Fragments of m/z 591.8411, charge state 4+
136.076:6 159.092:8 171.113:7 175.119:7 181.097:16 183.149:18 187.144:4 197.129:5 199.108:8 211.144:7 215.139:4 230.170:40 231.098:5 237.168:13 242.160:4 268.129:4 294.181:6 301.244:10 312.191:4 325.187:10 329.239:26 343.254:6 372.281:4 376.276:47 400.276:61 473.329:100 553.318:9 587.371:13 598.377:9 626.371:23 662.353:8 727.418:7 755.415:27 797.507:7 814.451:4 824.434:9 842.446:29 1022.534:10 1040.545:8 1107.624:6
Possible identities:
1) [TMT6plex]-VAPEESPTLLTEAPLNPK[TMT6plex], probability 0.99
Modifications: a TMT 6/10/11-plex tag on the N-terminus and a TMT 6/10/11-plex tag on K18 | Theoretical neutral mass: 2363.3354 Da | Precursor error: -0.0 ppm | Share of listed intensity explained: 90% | Cleavages seen: 10 of 17 | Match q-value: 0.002 | Precursor neutral mass: 2363.335 Da
Fragment ions:
376.276 y1 +K[TMT6plex]
473.329 y2 +P
237.168 y2++
587.371 y3 +N
797.507 y5 +PL
329.239 b1 +[TMT6plex]-V
400.276 b2 +A
626.371 b4 +PE
755.415 b5 +E
842.446 b6 +S
1040.545 b8 +PT
824.434 b6-H2O
1022.534 b8-H2O
301.244 a1
372.281 a2
598.377 a4
727.418 a5
814.451 a6
171.113 internal PT-CO
181.097 internal PT-H2O
183.149 internal PL-CO
187.144 internal TL-CO
197.129 internal TL-H2O
199.108 internal PT
211.144 internal PL
215.139 internal TL
231.098 internal TE
294.181 internal PTL-H2O
312.191 internal PTL
325.187 internal PLN
230.170 whole tag

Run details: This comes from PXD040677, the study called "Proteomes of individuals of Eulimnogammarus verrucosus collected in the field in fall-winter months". Recorded for this sample: organism: Eulimnogammarus verrucosus; material: whole body; setting: lake littoral, field collected. Protein cleavage by trypsin. Run on Q Exactive HF. Peaks come from MaxQuant's processed lists, in which most multiply charged fragments are given as 1+.